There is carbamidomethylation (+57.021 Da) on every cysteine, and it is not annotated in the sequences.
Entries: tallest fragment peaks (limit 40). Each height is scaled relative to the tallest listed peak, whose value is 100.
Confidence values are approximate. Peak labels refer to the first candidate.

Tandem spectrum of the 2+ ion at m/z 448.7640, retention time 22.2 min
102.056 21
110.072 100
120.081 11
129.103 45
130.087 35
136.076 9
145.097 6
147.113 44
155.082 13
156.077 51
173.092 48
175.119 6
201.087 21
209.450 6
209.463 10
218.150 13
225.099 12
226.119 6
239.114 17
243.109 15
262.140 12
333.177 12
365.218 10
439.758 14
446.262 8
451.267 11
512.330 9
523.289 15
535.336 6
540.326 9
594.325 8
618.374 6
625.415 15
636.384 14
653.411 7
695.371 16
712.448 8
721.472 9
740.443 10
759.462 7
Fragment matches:
y1 +K	147.11
y2 +D	262.14
y3 +A	333.18
y4 +I	446.26
y7 +TLV	759.46
b2 +HT	239.11
b4 +LV	451.27
y1-H2O	129.10
y1-NH3	130.09
parent-H2O++	439.76
Imm-H	110.07
First choice: HTLVIADK (prob. 0.99)
Modified residues: none | Calculated monoisotopic mass: 895.5127 Da | Mass error: +0.8 ppm | Explained intensity: 44% | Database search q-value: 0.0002 | Precursor neutral mass: 895.513 Da | Residues the ladder does not order: L3-V4

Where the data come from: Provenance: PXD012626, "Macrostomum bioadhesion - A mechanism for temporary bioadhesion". Source organism: Macrostomum lignano. Sample conditions: strain: DV1; material: tail tissue; extract: deglycosylated. Protein cleavage by trypsin. How were the spectra acquired? On Q Exactive, using HCD.